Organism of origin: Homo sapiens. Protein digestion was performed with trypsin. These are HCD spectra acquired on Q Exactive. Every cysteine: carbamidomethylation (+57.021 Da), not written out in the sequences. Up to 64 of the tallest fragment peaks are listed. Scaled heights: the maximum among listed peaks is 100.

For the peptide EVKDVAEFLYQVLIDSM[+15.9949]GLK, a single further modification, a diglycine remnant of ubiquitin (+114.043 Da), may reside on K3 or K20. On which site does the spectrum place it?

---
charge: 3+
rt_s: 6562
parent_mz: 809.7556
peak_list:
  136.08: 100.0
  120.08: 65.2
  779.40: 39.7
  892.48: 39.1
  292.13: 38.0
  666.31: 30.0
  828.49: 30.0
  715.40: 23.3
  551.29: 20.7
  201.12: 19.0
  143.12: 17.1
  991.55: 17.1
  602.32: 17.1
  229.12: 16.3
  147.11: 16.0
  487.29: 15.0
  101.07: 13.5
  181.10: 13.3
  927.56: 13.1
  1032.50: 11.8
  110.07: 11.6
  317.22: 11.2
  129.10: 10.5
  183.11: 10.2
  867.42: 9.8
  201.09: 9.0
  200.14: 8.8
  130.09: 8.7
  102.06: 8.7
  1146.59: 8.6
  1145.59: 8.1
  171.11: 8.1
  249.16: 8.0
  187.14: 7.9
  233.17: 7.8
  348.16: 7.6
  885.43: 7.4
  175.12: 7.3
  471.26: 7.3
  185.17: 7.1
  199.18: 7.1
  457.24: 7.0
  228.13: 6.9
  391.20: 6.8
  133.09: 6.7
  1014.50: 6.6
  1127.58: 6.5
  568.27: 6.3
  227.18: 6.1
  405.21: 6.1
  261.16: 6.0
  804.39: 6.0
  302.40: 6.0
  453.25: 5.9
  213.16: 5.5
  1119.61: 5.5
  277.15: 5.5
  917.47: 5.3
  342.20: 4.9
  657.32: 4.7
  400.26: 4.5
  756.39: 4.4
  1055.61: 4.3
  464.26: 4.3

Judged by y6 at 666.31, y7 at 779.40 and y8 at 892.48, the fit is to K3 and not to K20. The modified site is K3, giving EVK[+114.0429]DVAEFLYQVLIDSM[+15.9949]GLK.

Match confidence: high
Fragment ions: 101.07 -> immonium Q; 102.06 -> a1; 120.08 -> immonium F; 129.10 -> y1-H2O; 130.09 -> y1-NH3; 136.08 -> immonium Y; 143.12 -> internal-VA-CO; 147.11 -> y1; 171.11 -> internal-VA; 185.17 -> internal-VL-CO; 199.18 -> internal-LI-CO; 200.14 -> internal-QV-CO; 201.09 -> internal-AE; 201.12 -> a2; 213.16 -> internal-VL; 227.18 -> internal-LI; 228.13 -> internal-QV; 229.12 -> b2; 233.17 -> internal-FL-CO; 249.16 -> internal-LY-CO; 261.16 -> internal-FL; 277.15 -> internal-LY; 292.13 -> internal-YQ; 317.22 -> y3; 342.20 -> internal-LID; 348.16 -> internal-AEF; 391.20 -> internal-YQV; 400.26 -> y4-CH4SO; 405.21 -> internal-LYQ; 453.25 -> b3-H2O; 457.24 -> internal-VK[+114.0429]D; 464.26 -> y4; 471.26 -> b3; 487.29 -> y5-CH4SO; 551.29 -> y5; 568.27 -> b4-H2O; 602.32 -> y6-CH4SO; 666.31 -> y6; 715.40 -> y7-CH4SO; 756.39 -> b6; 779.40 -> y7; 828.49 -> y8-CH4SO; 867.42 -> b7-H2O; 885.43 -> b7; 892.48 -> y8; 927.56 -> y9-CH4SO; 991.55 -> y9; 1014.50 -> b8-H2O; 1032.50 -> b8; 1055.61 -> y10-CH4SO; 1119.61 -> y10; 1127.58 -> b9-H2O; 1145.59 -> b9; 1146.59 -> b9 13C